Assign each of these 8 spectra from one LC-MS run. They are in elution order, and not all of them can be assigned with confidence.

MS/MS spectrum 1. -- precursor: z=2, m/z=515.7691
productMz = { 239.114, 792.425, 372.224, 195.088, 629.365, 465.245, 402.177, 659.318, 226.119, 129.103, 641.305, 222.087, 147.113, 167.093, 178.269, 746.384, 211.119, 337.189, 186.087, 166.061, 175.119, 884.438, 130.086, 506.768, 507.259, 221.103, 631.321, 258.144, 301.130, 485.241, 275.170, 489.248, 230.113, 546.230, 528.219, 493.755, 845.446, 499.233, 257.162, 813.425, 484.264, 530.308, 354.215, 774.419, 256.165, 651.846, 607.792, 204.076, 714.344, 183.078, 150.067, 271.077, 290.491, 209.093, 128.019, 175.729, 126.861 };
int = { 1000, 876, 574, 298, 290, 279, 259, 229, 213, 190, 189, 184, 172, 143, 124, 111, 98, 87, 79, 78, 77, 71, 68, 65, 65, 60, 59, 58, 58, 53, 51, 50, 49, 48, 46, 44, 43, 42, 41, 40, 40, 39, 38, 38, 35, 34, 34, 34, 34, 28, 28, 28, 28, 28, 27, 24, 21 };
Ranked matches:
1. THYGSLPQK [99%]
Chemical formula: C46H71N13O14; Theoretical neutral mass: 1029.5243 Da; Mass error: -0.7 ppm; Termini: one end was not made by the enzyme
Matched peaks: 129.103: y1-H2O, 130.086: y1-NH3, 147.113: y1, 211.119: a2, 221.103: b2-H2O, 226.119: int. PQ, 239.114: b2, 257.162: y2-H2O, 258.144: y2-NH3, 275.170: y2, 301.130: int. HY, 354.215: y3-H2O, 372.224: y3, 402.177: b3, 465.245: y8²⁺, 506.768: precursor-H2O²⁺, 507.259: precursor-NH3²⁺, 528.219: b5-H2O, 546.230: b5, 629.365: y6, 631.321: a6, 641.305: b6-H2O, 659.318: b6, 774.419: y7-H2O, 792.425: y7

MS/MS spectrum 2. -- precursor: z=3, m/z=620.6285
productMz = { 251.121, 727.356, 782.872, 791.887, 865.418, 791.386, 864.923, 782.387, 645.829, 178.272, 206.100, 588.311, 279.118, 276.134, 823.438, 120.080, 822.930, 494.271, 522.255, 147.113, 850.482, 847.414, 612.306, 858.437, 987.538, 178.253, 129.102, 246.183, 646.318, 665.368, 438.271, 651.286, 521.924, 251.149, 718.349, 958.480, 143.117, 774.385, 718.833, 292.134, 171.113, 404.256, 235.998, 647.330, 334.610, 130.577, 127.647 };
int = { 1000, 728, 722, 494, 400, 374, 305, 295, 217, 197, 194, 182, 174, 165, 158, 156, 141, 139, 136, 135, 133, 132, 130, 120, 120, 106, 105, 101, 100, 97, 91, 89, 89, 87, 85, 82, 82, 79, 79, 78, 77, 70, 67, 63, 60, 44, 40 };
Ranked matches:
1. MFQYDSTHGKFNGTVK [99%]
Chemical formula: C83H122N22O25S; Theoretical neutral mass: 1858.8672 Da; Mass error: -1.9 ppm; Termini: one end was not made by the enzyme
Matched peaks: 120.080: immonium F, 129.102: y1-H2O, 147.113: y1, 246.183: y2, 251.121: a2, 276.134: int. FQ, 279.118: b2, 404.256: y4, 494.271: y9²⁺, 588.311: y11²⁺, 645.829: y12²⁺, 665.368: y6, 718.349: y13-H2O²⁺, 727.356: y13²⁺, 782.387: y14-H2O²⁺, 782.872: y14-NH3²⁺, 791.386: y14²⁺, 791.887: y14²⁺ M+1, 850.482: y8, 864.923: y15²⁺, 865.418: y15²⁺ M+1, 987.538: y9

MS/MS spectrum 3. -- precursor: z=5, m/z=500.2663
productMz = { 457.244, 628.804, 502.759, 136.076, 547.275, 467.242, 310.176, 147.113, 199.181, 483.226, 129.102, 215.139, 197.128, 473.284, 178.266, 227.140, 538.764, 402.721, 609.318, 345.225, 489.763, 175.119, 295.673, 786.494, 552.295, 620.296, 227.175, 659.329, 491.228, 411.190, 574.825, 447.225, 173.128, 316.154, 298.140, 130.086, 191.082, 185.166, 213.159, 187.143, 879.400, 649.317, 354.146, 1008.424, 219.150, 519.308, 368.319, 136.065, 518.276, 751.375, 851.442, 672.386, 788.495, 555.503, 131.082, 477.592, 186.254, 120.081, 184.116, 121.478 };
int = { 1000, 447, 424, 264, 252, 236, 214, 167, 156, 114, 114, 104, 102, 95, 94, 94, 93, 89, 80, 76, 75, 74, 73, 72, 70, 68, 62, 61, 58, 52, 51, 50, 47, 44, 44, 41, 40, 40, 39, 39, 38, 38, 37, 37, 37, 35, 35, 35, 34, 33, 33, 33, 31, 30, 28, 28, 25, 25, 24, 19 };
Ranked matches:
1. IIAAKDHASIQMNVAEVDRTTGR as its M+1 isotope [90%]
Chemical formula: C104H178N34O35S; Theoretical neutral mass: 2495.2915 Da
Matched peaks: 175.119: y1, 199.181: a2, 227.175: b2, 295.673: y5²⁺, 402.721: y7²⁺, 467.242: y8²⁺, 502.759: y9²⁺, 552.295: y10²⁺, 574.825: b11²⁺, 609.318: y11²⁺

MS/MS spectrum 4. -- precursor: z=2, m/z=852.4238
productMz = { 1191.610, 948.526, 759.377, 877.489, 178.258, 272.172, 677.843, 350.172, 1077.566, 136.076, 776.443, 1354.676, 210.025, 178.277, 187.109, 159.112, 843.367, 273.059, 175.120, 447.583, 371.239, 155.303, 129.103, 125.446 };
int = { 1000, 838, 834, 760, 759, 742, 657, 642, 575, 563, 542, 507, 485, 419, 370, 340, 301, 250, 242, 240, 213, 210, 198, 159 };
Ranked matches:
1. SVYYNEATGGKYVPR [99%]
Chemical formula: C77H114N20O24; Theoretical neutral mass: 1702.8315 Da; Mass error: +0.9 ppm; Termini: one end was not made by the enzyme
Matched peaks: 136.076: immonium Y, 159.112: a2, 175.120: y1, 187.109: b2, 272.172: y2, 350.172: b3, 371.239: y3, 677.843: y12²⁺, 759.377: y13²⁺, 776.443: y7, 877.489: y8, 948.526: y9, 1077.566: y10, 1191.610: y11, 1354.676: y12

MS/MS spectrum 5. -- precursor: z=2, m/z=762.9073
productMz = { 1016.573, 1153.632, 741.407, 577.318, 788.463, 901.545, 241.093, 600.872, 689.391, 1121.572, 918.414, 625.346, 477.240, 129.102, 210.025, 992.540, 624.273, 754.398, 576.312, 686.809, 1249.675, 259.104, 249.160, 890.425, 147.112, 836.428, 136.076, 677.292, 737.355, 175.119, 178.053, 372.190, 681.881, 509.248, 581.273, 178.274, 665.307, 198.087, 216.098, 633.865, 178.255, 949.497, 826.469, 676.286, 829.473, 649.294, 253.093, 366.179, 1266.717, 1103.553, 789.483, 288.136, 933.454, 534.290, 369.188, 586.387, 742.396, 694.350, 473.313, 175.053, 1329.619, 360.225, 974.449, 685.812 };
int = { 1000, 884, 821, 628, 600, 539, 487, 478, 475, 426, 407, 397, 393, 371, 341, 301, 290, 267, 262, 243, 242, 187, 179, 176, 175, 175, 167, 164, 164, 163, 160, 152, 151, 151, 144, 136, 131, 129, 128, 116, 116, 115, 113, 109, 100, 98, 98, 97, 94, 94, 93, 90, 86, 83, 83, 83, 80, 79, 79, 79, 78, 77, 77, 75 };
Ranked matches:
1. [Carbamyl]-SQIHDIVLVGGSTR [85%]
Chemical formula: C64H109N21O22; Theoretical neutral mass: 1523.8056 Da; Mass error: -3.6 ppm
Matched peaks: 175.119: y1, 241.093: b2-H2O, 253.093: int. HD, 259.104: b2, 366.179: int. IHD, 372.190: b3, 477.240: y5, 509.248: b4, 576.312: y6, 577.318: y11²⁺, 624.273: b5, 625.346: y12-NH3²⁺, 633.865: y12²⁺, 689.391: y7, 737.355: b6, 754.398: precursor-NH3²⁺, 788.463: y8, 836.428: b7, 901.545: y9, 949.497: b8, 1016.573: y10, 1153.632: y11, 1249.675: b12, 1266.717: y12

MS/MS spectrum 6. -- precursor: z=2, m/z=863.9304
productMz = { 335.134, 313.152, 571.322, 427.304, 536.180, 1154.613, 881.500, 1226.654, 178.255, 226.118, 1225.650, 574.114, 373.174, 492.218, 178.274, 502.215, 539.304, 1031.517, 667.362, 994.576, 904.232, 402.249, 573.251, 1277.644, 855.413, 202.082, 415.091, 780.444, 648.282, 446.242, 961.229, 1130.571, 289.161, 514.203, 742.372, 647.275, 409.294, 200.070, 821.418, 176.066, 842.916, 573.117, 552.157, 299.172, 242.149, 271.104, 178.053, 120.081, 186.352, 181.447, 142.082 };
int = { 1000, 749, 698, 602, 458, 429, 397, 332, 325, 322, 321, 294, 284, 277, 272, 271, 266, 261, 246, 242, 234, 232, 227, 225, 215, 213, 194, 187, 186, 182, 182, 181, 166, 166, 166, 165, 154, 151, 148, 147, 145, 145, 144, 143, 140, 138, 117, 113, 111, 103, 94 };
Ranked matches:
1. [Carbamyl]-SIEEAC[Carbamidomethyl]LTLQHLNR [90%]
Chemical formula: C71H119N23O25S; Theoretical neutral mass: 1725.8468 Da; Mass error: -0.3 ppm
Matched peaks: 226.118: b2-H2O, 289.161: y2, 373.174: b3, 402.249: y3, 502.215: b4, 539.304: y4, 573.251: b5, 667.362: y5, 742.372: y12²⁺, 780.444: y6, 855.413: precursor-NH3²⁺, 881.500: y7, 994.576: y8, 1154.613: y9, 1225.650: y10, 1226.654: y10 M+1

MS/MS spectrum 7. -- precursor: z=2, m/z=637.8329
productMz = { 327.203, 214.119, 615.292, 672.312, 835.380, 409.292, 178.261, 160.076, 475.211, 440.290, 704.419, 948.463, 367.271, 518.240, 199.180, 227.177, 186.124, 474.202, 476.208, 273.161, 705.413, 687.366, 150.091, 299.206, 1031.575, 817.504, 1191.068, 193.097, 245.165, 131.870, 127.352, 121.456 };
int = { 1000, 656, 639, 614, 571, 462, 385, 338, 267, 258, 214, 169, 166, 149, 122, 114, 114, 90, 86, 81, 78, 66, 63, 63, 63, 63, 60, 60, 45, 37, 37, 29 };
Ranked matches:
1. [Carbamyl]-GILLYGPPGC[Carbamidomethyl]GK [85%]
Chemical formula: C57H91N15O16S; Theoretical neutral mass: 1273.6489 Da; Mass error: +1.8 ppm
Matched peaks: 186.124: a2, 199.180: int. IL-CO, 214.119: b2, 227.177: int. IL, 299.206: a3, 327.203: b3, 440.290: b4, 518.240: y5, 615.292: y6, 672.312: y7, 835.380: y8, 948.463: y9

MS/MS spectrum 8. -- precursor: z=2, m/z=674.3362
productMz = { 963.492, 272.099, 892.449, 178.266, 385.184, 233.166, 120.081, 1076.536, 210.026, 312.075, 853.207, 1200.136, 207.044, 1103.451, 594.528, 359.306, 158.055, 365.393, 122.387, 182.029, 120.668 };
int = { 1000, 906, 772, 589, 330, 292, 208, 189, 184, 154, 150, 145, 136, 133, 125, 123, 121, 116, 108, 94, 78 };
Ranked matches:
1. [Carbamyl]-NNLAGAEELFAR [40%]
Matched peaks: 120.081: immonium F, 158.055: b1, 272.099: b2, 385.184: b3, 892.449: y8, 963.492: y9

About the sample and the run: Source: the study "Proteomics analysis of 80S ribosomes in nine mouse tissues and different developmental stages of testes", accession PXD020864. Species of origin: Mus musculus. The sample: material: brain; time: adult; extract: 80S ribosome (monosome) proteins. The proteins underwent trypsin digestion. Instrument = Orbitrap Fusion Lumos; fragmentation = HCD.